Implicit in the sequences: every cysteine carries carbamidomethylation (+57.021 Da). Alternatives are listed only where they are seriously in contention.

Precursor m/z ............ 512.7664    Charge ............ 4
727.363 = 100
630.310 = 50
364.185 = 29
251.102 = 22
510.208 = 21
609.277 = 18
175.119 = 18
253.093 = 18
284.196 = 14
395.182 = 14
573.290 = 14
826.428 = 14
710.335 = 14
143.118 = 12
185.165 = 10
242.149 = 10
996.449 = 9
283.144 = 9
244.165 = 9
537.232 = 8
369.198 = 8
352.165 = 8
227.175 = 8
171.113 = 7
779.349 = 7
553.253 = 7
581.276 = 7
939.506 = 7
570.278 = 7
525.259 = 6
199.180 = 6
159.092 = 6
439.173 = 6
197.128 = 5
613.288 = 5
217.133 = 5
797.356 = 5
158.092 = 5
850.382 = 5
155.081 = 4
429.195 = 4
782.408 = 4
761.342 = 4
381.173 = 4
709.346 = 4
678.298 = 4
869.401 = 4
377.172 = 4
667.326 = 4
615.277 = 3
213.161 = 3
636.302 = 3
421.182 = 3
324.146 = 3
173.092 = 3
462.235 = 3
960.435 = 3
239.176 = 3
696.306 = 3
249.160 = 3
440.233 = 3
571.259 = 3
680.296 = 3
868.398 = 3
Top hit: AWHDVSTAAGIIVPGGFGHR
Reliability: 99%
Close rivals: none
Modifications: none
Molecular formula: C93H138N28O25
Precursor error: -1.1 ppm
Share of listed intensity explained: 77%
Bond coverage: 14 of 19
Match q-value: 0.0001
Taxon: Madurella mycetomatis
Stretches of unproven order: A1-H3, A9-G10, G16-F17, G18-H19
Explained peaks:
ion	m/z
GI-28 internal	143.118
PG internal	155.081
y1-17	158.092
Imm-W	159.092
GI internal	171.113
TA internal	173.092
y1	175.119
IV-28 internal	185.165
VP internal	197.128
II-28 internal	199.180
IV internal	213.161
II internal	227.175
AGI internal	242.149
HD internal	253.093
GII internal	284.196
WH internal	324.146
y7^2	364.185
y3	369.198
b3-18	377.172
b3	395.182
WHD internal	439.173
b4	510.208
PGGFGH internal	553.253
y5	573.290
b5	609.277
y6-17	613.288
y6	630.310
b6-18	678.298
b6	696.306
y7-17	710.335
y7	727.363
b7-18	779.349
b7	797.356
y8	826.428
b8-18	850.382
b8	868.398
y9	939.506
b10	996.449

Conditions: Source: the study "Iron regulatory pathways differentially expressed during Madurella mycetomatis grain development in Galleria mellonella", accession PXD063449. Biological source: Madurella mycetomatis. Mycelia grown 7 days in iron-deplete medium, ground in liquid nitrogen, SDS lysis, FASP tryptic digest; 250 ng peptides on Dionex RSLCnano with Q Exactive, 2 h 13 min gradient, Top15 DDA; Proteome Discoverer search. The digestion used trypsin. Run on Q Exactive, fragmented with HCD.